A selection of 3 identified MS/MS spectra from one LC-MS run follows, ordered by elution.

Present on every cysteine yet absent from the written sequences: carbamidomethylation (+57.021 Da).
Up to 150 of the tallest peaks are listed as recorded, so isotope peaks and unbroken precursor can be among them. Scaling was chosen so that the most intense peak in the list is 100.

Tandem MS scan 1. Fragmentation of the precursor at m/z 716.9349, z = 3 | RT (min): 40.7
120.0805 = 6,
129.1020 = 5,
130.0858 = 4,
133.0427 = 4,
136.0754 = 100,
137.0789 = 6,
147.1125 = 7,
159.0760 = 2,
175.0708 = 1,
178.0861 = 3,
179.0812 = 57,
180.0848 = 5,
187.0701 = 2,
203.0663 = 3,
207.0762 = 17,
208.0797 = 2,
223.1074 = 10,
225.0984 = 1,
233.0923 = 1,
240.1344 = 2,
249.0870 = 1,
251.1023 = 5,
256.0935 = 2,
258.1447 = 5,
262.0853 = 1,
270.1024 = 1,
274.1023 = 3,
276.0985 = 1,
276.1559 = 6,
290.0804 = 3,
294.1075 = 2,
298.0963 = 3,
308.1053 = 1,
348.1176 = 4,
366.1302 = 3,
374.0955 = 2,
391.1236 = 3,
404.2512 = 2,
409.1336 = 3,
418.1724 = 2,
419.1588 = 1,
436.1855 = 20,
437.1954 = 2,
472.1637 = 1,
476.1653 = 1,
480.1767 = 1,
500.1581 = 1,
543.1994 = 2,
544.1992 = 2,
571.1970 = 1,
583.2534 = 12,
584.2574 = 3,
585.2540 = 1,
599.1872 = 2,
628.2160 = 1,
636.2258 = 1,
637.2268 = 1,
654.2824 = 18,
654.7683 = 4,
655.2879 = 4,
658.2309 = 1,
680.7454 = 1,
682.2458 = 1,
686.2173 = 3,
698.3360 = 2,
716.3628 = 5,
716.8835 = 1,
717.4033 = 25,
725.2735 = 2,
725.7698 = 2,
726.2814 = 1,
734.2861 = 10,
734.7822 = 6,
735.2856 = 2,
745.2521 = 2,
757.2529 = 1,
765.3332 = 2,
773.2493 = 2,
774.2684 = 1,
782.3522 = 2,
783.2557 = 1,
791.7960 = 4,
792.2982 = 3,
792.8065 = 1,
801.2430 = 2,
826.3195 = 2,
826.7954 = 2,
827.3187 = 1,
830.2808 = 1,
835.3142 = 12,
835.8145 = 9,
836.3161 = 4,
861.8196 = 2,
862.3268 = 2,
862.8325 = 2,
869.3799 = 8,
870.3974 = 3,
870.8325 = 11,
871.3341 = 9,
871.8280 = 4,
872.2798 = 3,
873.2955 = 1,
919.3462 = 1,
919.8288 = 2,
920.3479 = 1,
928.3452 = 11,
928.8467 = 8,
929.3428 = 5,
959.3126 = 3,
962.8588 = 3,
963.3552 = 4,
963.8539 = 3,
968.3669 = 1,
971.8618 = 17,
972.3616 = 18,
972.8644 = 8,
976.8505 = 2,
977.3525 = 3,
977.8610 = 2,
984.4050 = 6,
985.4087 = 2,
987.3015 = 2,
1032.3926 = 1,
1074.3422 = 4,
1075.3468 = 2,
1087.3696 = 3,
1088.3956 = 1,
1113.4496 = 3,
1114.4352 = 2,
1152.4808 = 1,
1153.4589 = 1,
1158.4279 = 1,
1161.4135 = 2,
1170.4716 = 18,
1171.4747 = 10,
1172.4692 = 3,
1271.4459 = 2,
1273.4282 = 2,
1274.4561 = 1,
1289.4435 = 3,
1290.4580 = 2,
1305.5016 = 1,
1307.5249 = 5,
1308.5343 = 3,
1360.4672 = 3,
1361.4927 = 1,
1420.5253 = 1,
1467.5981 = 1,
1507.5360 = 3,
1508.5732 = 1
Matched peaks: 136.0754 -> immonium Y, 179.0812 -> a1, 436.1855 -> y3, 972.3616 -> y17(2+)+i, 1170.4716 -> y10, 971.8618 -> y17(2+), 207.0762 -> b1, 583.2534 -> y4, 835.3142 -> y14(2+), 928.3452 -> y16(2+), 870.8325 -> y15(2+), 1171.4747 -> y10+i, 734.2861 -> y12(2+), 871.3341 -> y15(2+)+i, 835.8145 -> y14(2+)+i, 928.8467 -> y16(2+)+i, 972.8644 -> y17(2+)+2i, 869.3799 -> y7, 147.1125 -> y1, 137.0789 -> immonium Y+i, 734.7822 -> y12(2+)+i, 120.0805 -> immonium F, 276.1559 -> y2, 984.4050 -> y8, 929.3428 -> y16(2+)+2i, 129.1020 -> y1-H2O, 258.1447 -> y2-H2O, 1307.5249 -> y11, 180.0848 -> a1+i, 133.0427 -> immonium C(cam), 871.8280 -> y15(2+)+2i, 130.0858 -> y1-NH3, 963.3552 -> y17-H2O(2+)+i, 836.3161 -> y14(2+)+2i, 791.7960 -> y13(2+), 962.8588 -> y17-H2O(2+), 203.0663 -> int. SD, 584.2574 -> y4+i, 290.0804 -> int. CE, 1113.4496 -> y9, 792.2982 -> y13(2+)+i, 1172.4692 -> y10+2i, 1308.5343 -> y11+i, 274.1023 -> int. SDA, 298.0963 -> int. CH, 963.8539 -> y17-H2O(2+)+2i, 391.1236 -> b3-H2O, 409.1336 -> b3, 862.3268 -> y15-H2O(2+)+i, 294.1075 -> b2, 735.2856 -> y12(2+)+2i, 861.8196 -> y15-H2O(2+), 985.4087 -> y8+i, 159.0760 -> int. AS, 919.8288 -> y16-NH3(2+), 782.3522 -> y6, 826.7954 -> y14-NH3(2+), 256.0935 -> int. SDA-H2O, 418.1724 -> y3-H2O, 187.0701 -> int. DA, 725.2735 -> y12-H2O(2+), 208.0797 -> b1+i, 725.7698 -> y12-H2O(2+)+i, 862.8325 -> y15-H2O(2+)+2i, 276.0985 -> b2-H2O, 480.1767 -> b4, 792.8065 -> y13(2+)+2i, 262.0853 -> int. CE-CO, 419.1588 -> y3-NH3, 175.0708 -> int. SD-CO, 919.3462 -> y16-H2O(2+), 270.1024 -> int. CH-CO, 500.1581 -> int. SDCH, 308.1053 -> int. FC
Top hit: [Carbamyl]-YSDASDCHGEDSQAFCEK
Confidence: 0.85

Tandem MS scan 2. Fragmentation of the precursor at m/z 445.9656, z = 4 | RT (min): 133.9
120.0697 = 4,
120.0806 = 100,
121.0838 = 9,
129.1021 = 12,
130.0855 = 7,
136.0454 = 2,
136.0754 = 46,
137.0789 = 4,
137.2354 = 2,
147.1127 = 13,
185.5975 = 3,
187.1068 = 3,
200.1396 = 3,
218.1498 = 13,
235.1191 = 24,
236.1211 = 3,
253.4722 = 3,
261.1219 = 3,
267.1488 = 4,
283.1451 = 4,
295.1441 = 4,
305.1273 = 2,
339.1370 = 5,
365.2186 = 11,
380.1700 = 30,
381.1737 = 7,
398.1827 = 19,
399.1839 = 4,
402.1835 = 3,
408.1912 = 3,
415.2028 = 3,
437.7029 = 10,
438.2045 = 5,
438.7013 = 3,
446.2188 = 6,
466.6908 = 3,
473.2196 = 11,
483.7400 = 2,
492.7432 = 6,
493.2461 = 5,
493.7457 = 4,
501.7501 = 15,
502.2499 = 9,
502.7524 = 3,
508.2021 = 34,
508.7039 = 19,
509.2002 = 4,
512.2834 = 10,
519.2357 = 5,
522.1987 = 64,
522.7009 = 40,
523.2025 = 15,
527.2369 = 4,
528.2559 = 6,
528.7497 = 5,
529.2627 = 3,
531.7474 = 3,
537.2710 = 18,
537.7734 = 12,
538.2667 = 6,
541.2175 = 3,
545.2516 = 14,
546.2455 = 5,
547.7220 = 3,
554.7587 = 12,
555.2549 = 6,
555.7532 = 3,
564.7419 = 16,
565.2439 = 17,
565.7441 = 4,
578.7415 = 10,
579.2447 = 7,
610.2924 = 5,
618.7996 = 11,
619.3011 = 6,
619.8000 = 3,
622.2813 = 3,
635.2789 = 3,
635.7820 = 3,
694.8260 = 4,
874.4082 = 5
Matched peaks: 120.0806 -> immonium F, 522.1987 -> b8(2+), 136.0754 -> immonium Y, 522.7009 -> b8(2+)+i, 380.1700 -> b3-H2O, 235.1191 -> b2, 398.1827 -> b3, 537.2710 -> y9(2+), 501.7501 -> y8(2+), 523.2025 -> b8(2+)+2i, 545.2516 -> b4, 147.1127 -> y1, 218.1498 -> y2, 537.7734 -> y9(2+)+i, 129.1021 -> y1-H2O, 618.7996 -> y10(2+), 365.2186 -> y3, 578.7415 -> b9(2+), 512.2834 -> y4, 121.0838 -> immonium F+i, 502.2499 -> y8(2+)+i, 381.1737 -> b3-H2O+i, 130.0855 -> y1-NH3, 579.2447 -> b9(2+)+i, 492.7432 -> y8-H2O(2+), 619.3011 -> y10(2+)+i, 610.2924 -> y10-NH3(2+), 493.2461 -> y8-H2O(2+)+i, 527.2369 -> b4-H2O, 267.1488 -> int. FF-CO, 493.7457 -> y8-H2O(2+)+2i, 399.1839 -> b3+i, 295.1441 -> int. FF, 137.0789 -> immonium Y+i, 635.2789 -> b10(2+), 619.8000 -> y10(2+)+2i, 635.7820 -> b10(2+)+i, 261.1219 -> int. PY, 200.1396 -> y2-H2O, 502.7524 -> y8(2+)+2i, 236.1211 -> b2+i, 408.1912 -> int. PYF
Top hit: HPYFYAPELLFFAK, carrying a calcium ion in place of two protons (+37.947 Da) at an undetermined site
Confidence: 0.90

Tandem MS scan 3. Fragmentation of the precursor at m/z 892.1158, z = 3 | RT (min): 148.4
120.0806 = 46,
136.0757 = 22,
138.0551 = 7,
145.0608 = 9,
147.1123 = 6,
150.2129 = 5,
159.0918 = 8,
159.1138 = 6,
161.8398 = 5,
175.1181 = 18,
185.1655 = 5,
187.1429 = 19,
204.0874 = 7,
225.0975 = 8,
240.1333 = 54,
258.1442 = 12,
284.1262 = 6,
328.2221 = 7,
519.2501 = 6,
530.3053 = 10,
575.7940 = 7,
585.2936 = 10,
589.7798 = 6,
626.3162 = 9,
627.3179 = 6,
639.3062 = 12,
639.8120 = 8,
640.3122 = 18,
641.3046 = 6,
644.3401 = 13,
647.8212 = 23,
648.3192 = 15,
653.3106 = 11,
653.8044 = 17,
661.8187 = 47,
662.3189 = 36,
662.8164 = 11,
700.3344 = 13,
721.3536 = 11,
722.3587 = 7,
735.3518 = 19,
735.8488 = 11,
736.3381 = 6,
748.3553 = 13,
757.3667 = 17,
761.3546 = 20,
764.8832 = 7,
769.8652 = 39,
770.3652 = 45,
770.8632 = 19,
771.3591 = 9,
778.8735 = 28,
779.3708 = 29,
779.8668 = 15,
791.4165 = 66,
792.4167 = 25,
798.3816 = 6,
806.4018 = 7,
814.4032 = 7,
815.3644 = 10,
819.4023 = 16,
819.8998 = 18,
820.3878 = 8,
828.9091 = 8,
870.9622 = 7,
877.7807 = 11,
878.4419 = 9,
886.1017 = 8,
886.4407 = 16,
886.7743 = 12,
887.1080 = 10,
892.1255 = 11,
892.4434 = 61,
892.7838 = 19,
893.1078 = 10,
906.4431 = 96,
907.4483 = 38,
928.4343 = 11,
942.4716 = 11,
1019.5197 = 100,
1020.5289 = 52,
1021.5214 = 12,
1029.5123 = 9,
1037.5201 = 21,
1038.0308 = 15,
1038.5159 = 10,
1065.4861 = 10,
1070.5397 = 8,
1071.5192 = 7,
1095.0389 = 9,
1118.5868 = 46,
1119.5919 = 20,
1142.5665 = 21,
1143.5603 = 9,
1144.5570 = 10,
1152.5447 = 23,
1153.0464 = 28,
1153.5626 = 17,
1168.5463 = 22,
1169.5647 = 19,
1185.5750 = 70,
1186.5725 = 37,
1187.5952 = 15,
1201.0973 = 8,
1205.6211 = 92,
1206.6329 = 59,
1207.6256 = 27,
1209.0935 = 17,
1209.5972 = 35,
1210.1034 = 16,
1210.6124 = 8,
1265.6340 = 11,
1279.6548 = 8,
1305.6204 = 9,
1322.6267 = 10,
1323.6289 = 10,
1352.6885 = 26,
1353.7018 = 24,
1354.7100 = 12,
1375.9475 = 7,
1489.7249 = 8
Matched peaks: 1019.5197 -> y8, 906.4431 -> y7, 1205.6211 -> y10, 1185.5750 -> b10, 791.4165 -> y6, 1206.6329 -> y10+i, 240.1333 -> b2-H2O, 1020.5289 -> y8+i, 661.8187 -> b11(2+), 1118.5868 -> y9, 120.0806 -> immonium F, 770.3652 -> b13-NH3(2+), 769.8652 -> b13-H2O(2+), 907.4483 -> y7+i, 1186.5725 -> b10+i, 662.3189 -> b11(2+)+i, 1209.5972 -> y20(2+)+i, 779.3708 -> b13(2+)+i, 1153.0464 -> y19(2+)+i, 778.8735 -> b13(2+), 1352.6885 -> y11, 792.4167 -> y6+i, 1353.7018 -> y11+i, 1152.5447 -> y19(2+), 1168.5463 -> b10-NH3, 1037.5201 -> y17(2+), 1119.5919 -> y9+i, 770.8632 -> b13-NH3(2+)+i, 735.3518 -> b12(2+), 819.8998 -> b14-NH3(2+), 175.1181 -> y1, 1209.0935 -> y20(2+), 886.4407 -> precursor-NH3(3+), 819.4023 -> b14-H2O(2+), 1210.1034 -> y20(2+)+2i, 1187.5952 -> y10-H2O, 779.8668 -> b13(2+)+2i, 1038.0308 -> y17(2+)+i, 644.3401 -> y5, 258.1442 -> b2, 1354.7100 -> y11+2i, 886.7743 -> precursor-NH3(3+)+i, 653.3106 -> b11-NH3(2+), 662.8164 -> b11(2+)+2i, 1265.6340 -> y21(2+), 942.4716 -> b16(2+), 735.8488 -> b12(2+)+i, 530.3053 -> y4, 1323.6289 -> b11+i, 887.1080 -> precursor-NH3(3+)+2i, 1322.6267 -> b11, 1305.6204 -> b11-NH3, 145.0608 -> b1, 771.3591 -> b13-NH3(2+)+2i, 1095.0389 -> y18(2+), 1070.5397 -> b9, 1210.6124 -> y20(2+)+3i, 886.1017 -> precursor-H2O(3+), 1489.7249 -> y12, 806.4018 -> y20(3+)
Top hit: [Carbamyl]-TILDDLRAEDHFSVIDFNQNIR
Confidence: 0.90

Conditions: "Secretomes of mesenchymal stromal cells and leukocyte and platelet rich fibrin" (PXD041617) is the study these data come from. Taxonomy: Homo sapiens. The study compares the secreted proteome of human bone marrow mesenchymal stromal cells with that of leukocyte- and platelet-rich fibrin, an established growth-factor therapy, in the context of wound healing and regeneration. Conditioned media from three donors per group were analysed by label-free quantitative proteomics, with an additional pooled sample per group. The sample: material: L-PRF conditioned medium; extract: conditioned medium, 3 kDa ultrafiltration. The protease used was trypsin. Acquired on LTQ Orbitrap Elite with HCD.